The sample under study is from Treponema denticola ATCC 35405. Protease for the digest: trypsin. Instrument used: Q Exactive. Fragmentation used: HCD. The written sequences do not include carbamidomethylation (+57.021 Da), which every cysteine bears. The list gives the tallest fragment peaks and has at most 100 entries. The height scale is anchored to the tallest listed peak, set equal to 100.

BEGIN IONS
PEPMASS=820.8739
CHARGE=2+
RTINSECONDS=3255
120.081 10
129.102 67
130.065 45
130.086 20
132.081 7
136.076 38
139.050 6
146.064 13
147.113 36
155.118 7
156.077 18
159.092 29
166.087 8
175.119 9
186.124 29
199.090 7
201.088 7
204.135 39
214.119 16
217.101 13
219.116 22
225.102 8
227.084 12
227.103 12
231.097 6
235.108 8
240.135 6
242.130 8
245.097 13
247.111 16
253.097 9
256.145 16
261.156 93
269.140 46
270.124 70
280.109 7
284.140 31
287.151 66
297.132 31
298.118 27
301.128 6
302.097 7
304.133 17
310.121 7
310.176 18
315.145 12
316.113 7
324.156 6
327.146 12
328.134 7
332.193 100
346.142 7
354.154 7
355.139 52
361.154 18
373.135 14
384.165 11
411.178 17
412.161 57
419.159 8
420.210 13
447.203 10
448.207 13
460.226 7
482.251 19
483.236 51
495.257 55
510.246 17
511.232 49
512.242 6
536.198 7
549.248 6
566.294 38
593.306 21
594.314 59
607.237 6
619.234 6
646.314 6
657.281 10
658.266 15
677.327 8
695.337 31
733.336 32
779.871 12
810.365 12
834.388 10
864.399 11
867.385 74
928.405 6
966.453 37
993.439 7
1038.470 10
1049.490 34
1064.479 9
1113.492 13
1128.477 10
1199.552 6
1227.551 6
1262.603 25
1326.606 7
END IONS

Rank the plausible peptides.
QWGGVM(ox)VGDEAYAGGK [99%]

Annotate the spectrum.
y1-18 (129.10), y1-17 (130.09), immonium Y (136.08), y1 (147.11), immonium W (159.09), y2-18 (186.12), EA internal (201.09), y2 (204.14), GGV internal (214.12), VM(ox)-28 internal (219.12), AY internal (235.11), VM(ox) internal (247.11), y3 (261.16), a2 (287.15), b2-18 (297.13), b2-17 (298.12), WGG internal (301.13), GDE internal (302.10), GVM(ox) internal (304.13), b2 (315.15), DEA internal (316.11), y4 (332.19), b3-18 (354.15), b3-17 (355.14), GGVM(ox) internal (361.15), GDEA internal (373.14), b4-18 (411.18), b4-17 (412.16), M(ox)VGD internal (419.16), y5 (495.26), b5-18 (510.25), b5-17 (511.23), y6 (566.29), b6-18 (657.28), b6-17 (658.27), y7-18 (677.33), y7 (695.34), y8 (810.37), y9 (867.39), b9-18 (928.41), y10 (966.45), y11-64 (1049.49), y11 (1113.49), b11-18 (1128.48), y14-64 (1262.60), y14 (1326.61)

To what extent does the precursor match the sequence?
The calculated m/z equals 820.8723; accordingly, the error equals +1.9 ppm.